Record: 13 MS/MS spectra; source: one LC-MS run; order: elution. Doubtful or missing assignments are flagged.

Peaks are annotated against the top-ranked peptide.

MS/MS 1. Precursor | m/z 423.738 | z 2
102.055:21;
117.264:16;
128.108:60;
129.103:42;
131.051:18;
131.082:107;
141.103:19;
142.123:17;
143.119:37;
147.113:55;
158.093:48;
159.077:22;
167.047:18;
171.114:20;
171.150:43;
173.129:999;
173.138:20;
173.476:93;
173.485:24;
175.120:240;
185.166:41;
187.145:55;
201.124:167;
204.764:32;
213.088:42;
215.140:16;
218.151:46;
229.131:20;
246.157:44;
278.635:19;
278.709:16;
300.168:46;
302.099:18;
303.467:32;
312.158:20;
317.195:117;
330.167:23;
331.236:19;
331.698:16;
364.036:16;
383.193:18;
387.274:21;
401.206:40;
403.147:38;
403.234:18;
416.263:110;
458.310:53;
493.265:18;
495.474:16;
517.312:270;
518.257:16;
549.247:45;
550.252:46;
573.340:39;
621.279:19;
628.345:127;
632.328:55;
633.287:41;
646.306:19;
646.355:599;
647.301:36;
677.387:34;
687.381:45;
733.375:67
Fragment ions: 102.055: immonium E | 143.119: int VA-28 | 158.093: y(1)-17 | 171.114: int VA | 173.129: a(2) | 175.120: y(1) | 201.124: b(2) | 229.131: y(2)-17 | 246.157: y(2) | 300.168: y(3)-17 | 312.158: b(3)-18 | 317.195: y(3) | 330.167: b(3) | 401.206: int ETVA | 416.263: y(4) | 517.312: y(5) | 628.345: y(6)-18 | 646.355: y(6)
Peptide: SIETVAAR - very strong
Molecular formula: C35H63N11O13; Calculated monoisotopic mass: 845.4607 Da; Protein: DNA gyrase subunit B (gyrB, Q72G57)
Probably mixed in: SANDALVR (2+, m/z 423.23): 159.077: b(2) | 387.274: y(3) | 458.310: y(4) | 573.340: y(5) | 687.381: y(6)

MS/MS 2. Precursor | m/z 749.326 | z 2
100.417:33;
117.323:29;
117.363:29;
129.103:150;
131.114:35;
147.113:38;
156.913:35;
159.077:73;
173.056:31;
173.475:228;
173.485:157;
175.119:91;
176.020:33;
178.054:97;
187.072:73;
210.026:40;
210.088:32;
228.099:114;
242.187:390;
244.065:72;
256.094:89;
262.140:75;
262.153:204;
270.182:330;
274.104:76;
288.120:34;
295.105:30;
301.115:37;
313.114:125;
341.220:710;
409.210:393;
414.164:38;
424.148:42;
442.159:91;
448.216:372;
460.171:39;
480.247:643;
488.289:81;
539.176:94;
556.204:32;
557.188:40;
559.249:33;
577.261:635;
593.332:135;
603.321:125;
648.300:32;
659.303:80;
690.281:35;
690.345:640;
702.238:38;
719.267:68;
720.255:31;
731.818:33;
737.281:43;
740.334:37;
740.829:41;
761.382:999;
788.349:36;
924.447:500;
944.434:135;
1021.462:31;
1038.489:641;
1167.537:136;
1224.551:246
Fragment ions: 159.077: int GT | 173.056: b(2) | 175.119: y(1) | 187.072: int GE | 256.094: b(3)-18 | 262.153: y(2) | 274.104: b(3) | 288.120: int TGE | 301.115: int GEN | 313.114: b(4)-18 | 442.159: b(5)-18 | 448.216: y(4) | 460.171: b(5) | 556.204: b(6)-18 | 557.188: b(6)-17 | 559.249: y(5)-18 | 577.261: y(5) | 690.345: y(6) | 719.267: b(7)-18 | 720.255: b(7)-17 | 737.281: b(7) | 761.382: y(7) | 924.447: y(8) | 1021.462: y(9)-17 | 1038.489: y(9) | 1167.537: y(10) | 1224.551: y(11)
Peptide: DGTGENYAIEGESR - very strong
Molecular formula: C60H92N18O27; Calculated monoisotopic mass: 1496.6379 Da; Protein: GAF domain protein (DVU_1682, Q72BF4)

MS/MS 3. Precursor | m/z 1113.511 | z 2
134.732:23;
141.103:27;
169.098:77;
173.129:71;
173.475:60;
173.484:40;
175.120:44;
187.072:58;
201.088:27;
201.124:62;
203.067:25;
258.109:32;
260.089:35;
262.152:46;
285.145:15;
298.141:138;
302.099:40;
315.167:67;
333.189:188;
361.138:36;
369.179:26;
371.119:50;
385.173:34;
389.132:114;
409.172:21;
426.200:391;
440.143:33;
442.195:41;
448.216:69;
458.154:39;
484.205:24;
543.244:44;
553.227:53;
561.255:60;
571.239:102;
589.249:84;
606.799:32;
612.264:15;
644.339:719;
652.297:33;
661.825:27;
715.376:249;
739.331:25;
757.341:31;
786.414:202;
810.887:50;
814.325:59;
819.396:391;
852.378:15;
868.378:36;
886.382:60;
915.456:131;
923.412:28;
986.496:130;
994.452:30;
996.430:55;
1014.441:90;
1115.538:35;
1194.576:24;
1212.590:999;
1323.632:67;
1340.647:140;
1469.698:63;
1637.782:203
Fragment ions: 141.103: int PA-28 | 169.098: int PA | 173.129: a(2) | 175.120: y(1) | 187.072: int GE | 201.088: int AE | 201.124: b(2) | 203.067: int SD | 258.109: int EQ | 260.089: int SDG | 262.152: y(2) | 298.141: int EPA | 302.099: int DGE | 333.189: y(3) | 369.179: int EAAP | 385.173: b(4)-18 | 389.132: int SDGE | 426.200: int PAEQ | 442.195: b(5)-18 | 448.216: y(4) | 484.205: int EQPE | 561.255: a(6) | 571.239: b(6)-18 | 589.249: b(6) | 606.799: y(12)^2 | 644.339: y(6) | 652.297: int PAEQPE | 661.825: y(13)-18^2 | 715.376: y(7) | 739.331: b(8)-18 | 757.341: b(8) | 786.414: y(8) | 810.887: y(16)-17^2 | 819.396: y(16)^2 | 868.378: b(9)-18 | 886.382: b(9) | 915.456: y(9) | 986.496: y(10) | 996.430: b(10)-18 | 1014.441: b(10) | 1115.538: y(11) | 1194.576: y(12)-18 | 1212.590: y(12) | 1323.632: y(13)-17 | 1340.647: y(13) | 1469.698: y(14) | 1637.782: y(16)
Peptide: SISDGEPAEQPEAEAAPVDASR - very strong
Molecular formula: C91H144N26O39; Calculated monoisotopic mass: 2225.0084 Da; Protein: Transcriptional regulator, putative (DVU_3080, Q726M6)

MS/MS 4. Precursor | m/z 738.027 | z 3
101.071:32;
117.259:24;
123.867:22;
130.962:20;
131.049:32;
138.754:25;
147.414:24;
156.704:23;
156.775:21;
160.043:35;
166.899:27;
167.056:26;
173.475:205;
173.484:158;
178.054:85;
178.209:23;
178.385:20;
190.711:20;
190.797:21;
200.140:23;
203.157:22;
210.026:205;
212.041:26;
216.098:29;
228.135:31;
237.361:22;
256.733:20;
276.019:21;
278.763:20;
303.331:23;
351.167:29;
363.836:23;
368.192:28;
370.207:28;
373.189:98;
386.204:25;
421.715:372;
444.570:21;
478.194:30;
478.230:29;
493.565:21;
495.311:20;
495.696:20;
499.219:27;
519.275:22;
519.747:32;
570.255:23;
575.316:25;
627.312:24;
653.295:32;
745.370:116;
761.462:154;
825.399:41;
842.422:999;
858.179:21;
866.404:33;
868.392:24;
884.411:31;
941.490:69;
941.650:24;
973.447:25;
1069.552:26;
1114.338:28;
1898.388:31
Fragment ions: 101.071: a(1) | 200.140: a(2) | 216.098: int SQ | 228.135: b(2) | 368.192: b(4)-18 | 373.189: y(6)^2 | 386.204: b(4) | 421.715: y(7)^2 | 499.219: int PSGEQ | 519.275: y(4) | 570.255: int PSGEQA | 627.312: b(7) | 745.370: y(6) | 825.399: y(7)-17 | 842.422: y(7) | 866.404: b(9)-18 | 884.411: b(9) | 941.490: y(8) | 1069.552: y(9)
Peptide: QVSAPSGEQATSQVPPEVMNR - strong
Molecular formula: C91H150N28O34S; Calculated monoisotopic mass: 2211.0590 Da; Protein: TPR domain protein (DVU_2579, Q728M4)

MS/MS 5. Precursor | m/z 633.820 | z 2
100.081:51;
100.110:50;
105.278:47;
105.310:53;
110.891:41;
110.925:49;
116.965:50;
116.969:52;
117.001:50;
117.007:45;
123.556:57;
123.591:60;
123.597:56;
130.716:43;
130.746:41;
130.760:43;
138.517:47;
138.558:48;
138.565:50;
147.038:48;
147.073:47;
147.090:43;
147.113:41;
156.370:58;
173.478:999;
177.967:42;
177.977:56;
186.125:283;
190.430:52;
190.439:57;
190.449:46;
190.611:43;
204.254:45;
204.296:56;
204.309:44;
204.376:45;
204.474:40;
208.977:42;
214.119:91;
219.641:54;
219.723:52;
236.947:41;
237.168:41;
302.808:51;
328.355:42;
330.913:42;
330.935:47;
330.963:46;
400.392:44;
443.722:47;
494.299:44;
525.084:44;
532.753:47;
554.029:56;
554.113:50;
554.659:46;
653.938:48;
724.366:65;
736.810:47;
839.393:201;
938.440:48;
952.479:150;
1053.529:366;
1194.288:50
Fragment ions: 186.125: a(2) | 214.119: b(2) | 724.366: y(6) | 839.393: y(7) | 952.479: y(8) | 1053.529: y(9)
Peptide: NVTLDEGYSLR - strong
Molecular formula: C54H87N15O20; Calculated monoisotopic mass: 1265.6252 Da; Protein: Uncharacterized protein (DVU_0262, Q72FF2)

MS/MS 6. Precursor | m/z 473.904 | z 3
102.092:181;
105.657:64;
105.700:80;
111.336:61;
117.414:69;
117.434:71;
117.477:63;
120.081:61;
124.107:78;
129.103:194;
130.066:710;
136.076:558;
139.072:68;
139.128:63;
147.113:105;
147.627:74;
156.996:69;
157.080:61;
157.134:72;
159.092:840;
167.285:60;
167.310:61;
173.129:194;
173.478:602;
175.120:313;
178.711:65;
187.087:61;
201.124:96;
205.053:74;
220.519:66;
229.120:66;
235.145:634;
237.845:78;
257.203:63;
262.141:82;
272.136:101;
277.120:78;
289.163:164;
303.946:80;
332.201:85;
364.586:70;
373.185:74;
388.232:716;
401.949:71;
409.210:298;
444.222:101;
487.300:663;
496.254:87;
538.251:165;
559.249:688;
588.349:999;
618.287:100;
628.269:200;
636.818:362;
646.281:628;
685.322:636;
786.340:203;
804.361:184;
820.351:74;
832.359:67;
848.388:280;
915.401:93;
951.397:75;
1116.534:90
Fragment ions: 159.092: immonium W | 173.129: int TV-28 | 175.120: y(1) | 201.124: int TV | 272.136: y(2)-17 | 289.163: y(2) | 373.185: b(3) | 388.232: y(3) | 444.222: b(4) | 487.300: y(4) | 559.249: b(5) | 588.349: y(5) | 618.287: a(6) | 628.269: b(6)-18 | 646.281: b(6) | 804.361: a(7) | 832.359: b(7) | 915.401: b(8)-18
Peptide: RTDADSWTVVNR - very strong
Molecular formula: C59H94N20O21; Calculated monoisotopic mass: 1418.6902 Da; Protein: Protein DVU_0535 (DVU_0535, P33389)

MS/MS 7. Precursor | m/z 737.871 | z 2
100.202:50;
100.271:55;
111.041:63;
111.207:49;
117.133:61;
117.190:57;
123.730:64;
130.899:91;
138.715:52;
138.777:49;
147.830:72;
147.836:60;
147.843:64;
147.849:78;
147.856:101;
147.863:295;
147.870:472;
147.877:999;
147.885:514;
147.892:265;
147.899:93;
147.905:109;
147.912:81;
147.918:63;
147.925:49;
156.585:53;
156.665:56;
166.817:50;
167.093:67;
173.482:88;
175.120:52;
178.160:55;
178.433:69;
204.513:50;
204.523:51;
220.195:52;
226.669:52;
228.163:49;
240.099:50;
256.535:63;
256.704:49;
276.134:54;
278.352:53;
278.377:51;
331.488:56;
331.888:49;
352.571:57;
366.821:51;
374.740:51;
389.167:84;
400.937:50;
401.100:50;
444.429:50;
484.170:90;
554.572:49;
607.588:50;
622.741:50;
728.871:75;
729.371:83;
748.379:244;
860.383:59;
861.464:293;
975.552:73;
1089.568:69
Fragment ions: 175.120: y(1) | 240.099: b(2)-18 | 484.170: b(5)-17 | 728.871: p-18^2 | 729.371: p-17^2 | 748.379: y(7) | 861.464: y(8) | 1089.568: y(10)
Peptide: QEGADLIVMGANTR - strong
Molecular formula: C60H103N19O22S; Calculated monoisotopic mass: 1473.7246 Da; Protein: Universal stress protein family (DVU_0261, Q72FF3)

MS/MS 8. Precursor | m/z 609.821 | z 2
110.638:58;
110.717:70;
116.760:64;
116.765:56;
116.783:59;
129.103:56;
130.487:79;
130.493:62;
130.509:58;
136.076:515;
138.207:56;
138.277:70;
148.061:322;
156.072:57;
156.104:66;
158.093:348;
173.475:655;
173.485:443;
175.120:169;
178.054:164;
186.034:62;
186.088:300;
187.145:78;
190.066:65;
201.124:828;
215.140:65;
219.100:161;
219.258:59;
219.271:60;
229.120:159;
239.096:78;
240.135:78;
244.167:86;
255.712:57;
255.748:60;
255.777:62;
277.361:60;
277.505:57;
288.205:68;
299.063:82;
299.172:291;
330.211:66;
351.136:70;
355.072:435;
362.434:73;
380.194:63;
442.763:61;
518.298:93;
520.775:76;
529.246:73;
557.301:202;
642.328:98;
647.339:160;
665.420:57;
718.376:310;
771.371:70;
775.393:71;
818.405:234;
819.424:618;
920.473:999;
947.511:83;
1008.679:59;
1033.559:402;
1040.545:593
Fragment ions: 158.093: a(2) | 175.120: y(1) | 186.088: b(2) | 288.205: y(2) | 299.172: b(3) | 518.298: y(4) | 647.339: y(5) | 718.376: y(6) | 819.424: y(7) | 920.473: y(8) | 1033.559: y(9)
Peptide: NALTTAETELR - very strong
Molecular formula: C50H87N15O20; Calculated monoisotopic mass: 1217.6252 Da; Protein: Peptidase, M16 family, putative (DVU_2379, Q729H2)

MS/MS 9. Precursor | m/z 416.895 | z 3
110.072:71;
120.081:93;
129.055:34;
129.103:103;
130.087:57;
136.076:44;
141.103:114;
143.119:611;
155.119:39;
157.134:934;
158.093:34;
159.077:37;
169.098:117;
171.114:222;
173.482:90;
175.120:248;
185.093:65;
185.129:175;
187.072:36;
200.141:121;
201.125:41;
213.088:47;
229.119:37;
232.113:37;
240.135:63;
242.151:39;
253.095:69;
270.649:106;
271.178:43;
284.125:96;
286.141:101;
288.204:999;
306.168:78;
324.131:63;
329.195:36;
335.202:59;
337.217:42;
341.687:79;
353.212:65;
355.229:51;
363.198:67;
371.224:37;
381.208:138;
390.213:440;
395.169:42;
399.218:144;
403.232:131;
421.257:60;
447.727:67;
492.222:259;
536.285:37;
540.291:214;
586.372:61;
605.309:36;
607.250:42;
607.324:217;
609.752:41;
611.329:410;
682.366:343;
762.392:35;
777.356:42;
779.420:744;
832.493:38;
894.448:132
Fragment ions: 110.072: immonium H | 141.103: int PA-28 | 143.119: int LG-28 | 157.134: a(2) | 158.093: y(1)-17 | 169.098: int PA | 171.114: int LG | 175.120: y(1) | 185.093: int DP-28 | 185.129: b(2) | 201.125: int ID-28 | 213.088: int DP | 229.119: int ID | 240.135: int PAA | 242.151: b(3) | 253.095: int HD | 270.649: y(4)^2 | 271.178: y(2)-17 | 284.125: int DPA | 286.141: int GID | 288.204: y(2) | 306.168: y(5)^2 | 324.131: int AHD | 341.687: y(6)^2 | 381.208: y(7)-18^2 | 390.213: y(7)^2 | 395.169: int AAHD | 403.232: y(3) | 447.727: y(8)^2 | 492.222: int PAAHD | 540.291: y(4) | 605.309: int PAAHDI | 611.329: y(5) | 682.366: y(6) | 762.392: y(7)-17 | 779.420: y(7) | 894.448: y(8)
Peptide: ALGIDPAAHDIR - very strong
Molecular formula: C54H89N17O17; Calculated monoisotopic mass: 1247.6622 Da; Protein: Glycine--tRNA ligase alpha subunit (glyQ, Q72AU2)

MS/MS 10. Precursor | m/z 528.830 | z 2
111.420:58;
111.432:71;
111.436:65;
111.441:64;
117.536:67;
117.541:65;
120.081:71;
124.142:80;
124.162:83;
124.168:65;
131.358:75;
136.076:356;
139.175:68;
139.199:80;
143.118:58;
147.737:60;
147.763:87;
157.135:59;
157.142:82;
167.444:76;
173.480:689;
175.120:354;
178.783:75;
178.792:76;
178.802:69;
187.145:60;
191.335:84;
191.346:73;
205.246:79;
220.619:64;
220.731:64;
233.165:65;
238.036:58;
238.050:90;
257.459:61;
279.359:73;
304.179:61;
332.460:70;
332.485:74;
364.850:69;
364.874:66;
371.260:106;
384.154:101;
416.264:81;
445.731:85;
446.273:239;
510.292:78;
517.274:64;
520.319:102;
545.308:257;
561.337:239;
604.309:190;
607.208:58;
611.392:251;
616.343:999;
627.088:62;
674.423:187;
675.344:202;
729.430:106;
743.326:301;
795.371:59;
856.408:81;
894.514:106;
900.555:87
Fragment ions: 175.120: y(1) | 446.273: y(4) | 520.319: p-17^2 | 611.392: b(5) | 900.555: y(8)
Peptide: RILLDSAIR - strong
Molecular formula: C46H85N15O13; Calculated monoisotopic mass: 1055.6451 Da; Protein: Large ribosomal subunit protein bL9 (rplI, Q72DH1)

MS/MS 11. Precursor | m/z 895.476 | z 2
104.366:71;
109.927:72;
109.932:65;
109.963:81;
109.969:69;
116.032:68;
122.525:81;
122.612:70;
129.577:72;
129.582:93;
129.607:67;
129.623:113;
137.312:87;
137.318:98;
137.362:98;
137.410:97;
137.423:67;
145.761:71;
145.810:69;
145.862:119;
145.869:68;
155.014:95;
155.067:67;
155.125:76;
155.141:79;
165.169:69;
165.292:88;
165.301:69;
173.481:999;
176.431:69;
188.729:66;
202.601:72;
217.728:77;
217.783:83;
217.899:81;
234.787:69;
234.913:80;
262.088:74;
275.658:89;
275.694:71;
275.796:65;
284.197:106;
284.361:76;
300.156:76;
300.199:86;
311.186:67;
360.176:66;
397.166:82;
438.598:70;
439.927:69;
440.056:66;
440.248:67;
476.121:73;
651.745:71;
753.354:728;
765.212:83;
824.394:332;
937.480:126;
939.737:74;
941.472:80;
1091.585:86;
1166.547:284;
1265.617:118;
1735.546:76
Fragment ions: 284.197: b(3) | 753.354: y(7) | 824.394: y(8) | 937.480: y(9) | 1166.547: y(11) | 1265.617: y(12)
Peptide: GLLLQVDNLAPGSYSSR - strong
Molecular formula: C78H128N22O26; Calculated monoisotopic mass: 1788.9370 Da; Protein: Flagellar hook-associated protein 2 (DVU_0863, Q72DR6)

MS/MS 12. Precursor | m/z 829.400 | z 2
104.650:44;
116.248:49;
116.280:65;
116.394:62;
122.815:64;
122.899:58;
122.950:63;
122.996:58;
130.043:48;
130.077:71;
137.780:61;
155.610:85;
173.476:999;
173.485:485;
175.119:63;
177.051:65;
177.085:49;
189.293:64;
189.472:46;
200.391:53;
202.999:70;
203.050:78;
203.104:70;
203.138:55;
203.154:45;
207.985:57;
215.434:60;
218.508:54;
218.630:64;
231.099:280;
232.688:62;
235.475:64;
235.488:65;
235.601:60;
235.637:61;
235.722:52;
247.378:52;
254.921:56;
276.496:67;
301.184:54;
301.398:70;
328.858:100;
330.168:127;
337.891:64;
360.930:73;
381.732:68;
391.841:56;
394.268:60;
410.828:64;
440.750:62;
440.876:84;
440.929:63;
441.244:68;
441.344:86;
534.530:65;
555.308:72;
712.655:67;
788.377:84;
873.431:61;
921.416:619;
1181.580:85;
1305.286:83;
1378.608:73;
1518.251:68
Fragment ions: 203.104: a(2) | 231.099: b(2) | 330.168: b(3) | 921.416: y(8) | 1181.580: y(10)
Peptide: TEVFFLPAC(cam)MSVEK - strong
Molecular formula: C75H116N16O22S2; Calculated monoisotopic mass: 1656.7892 Da; Protein: Formate dehydrogenase, alpha subunit, selenocysteine-containing (fdnG-2, Q728X0)

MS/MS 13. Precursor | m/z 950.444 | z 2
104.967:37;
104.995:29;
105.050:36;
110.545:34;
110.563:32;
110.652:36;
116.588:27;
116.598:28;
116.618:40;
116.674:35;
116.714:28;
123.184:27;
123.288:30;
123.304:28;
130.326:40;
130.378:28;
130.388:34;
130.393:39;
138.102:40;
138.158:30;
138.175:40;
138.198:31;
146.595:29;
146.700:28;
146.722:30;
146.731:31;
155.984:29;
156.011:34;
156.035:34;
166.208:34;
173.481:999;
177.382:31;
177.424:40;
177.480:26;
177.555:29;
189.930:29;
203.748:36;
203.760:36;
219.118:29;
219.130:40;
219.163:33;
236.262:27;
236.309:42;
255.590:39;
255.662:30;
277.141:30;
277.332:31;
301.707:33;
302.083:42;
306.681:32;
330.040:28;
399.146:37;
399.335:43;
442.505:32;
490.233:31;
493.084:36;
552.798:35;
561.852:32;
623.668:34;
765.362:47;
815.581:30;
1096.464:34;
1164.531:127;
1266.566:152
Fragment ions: 765.362: y(7) | 1096.464: y(10) | 1266.566: y(12)
Peptide: SLGNYVGIDESPADMFGK - weak

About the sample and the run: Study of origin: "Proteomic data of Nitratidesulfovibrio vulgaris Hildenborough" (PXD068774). Organism(s): Nitratidesulfovibrio vulgaris str. Hildenborough. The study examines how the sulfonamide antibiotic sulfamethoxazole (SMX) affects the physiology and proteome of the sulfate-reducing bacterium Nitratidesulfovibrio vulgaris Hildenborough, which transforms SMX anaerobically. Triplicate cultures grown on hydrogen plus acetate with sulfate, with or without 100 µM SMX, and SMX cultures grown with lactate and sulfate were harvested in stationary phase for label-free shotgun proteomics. Cell pellets freeze-thaw lysed, deoxycholate, DTT/IAA, in-solution trypsin digestion, BSA spike, C18 ziptip desalting; nanoLC C18 120-min gradient, Orbitrap Fusion positive mode, CID MS2 in ion trap, label-free. Sample conditions: strain: Hildenborough DSM 644; material: whole cell pellet; treatment: no sulfamethoxazole; dose: 0 µM; medium: hydrogen, acetate, sulfate; time: day 31, late stationary phase; extract: tryptic digest of crude extract. Protein cleavage by trypsin. Mass spectrometer Orbitrap Fusion, fragmentation HCD.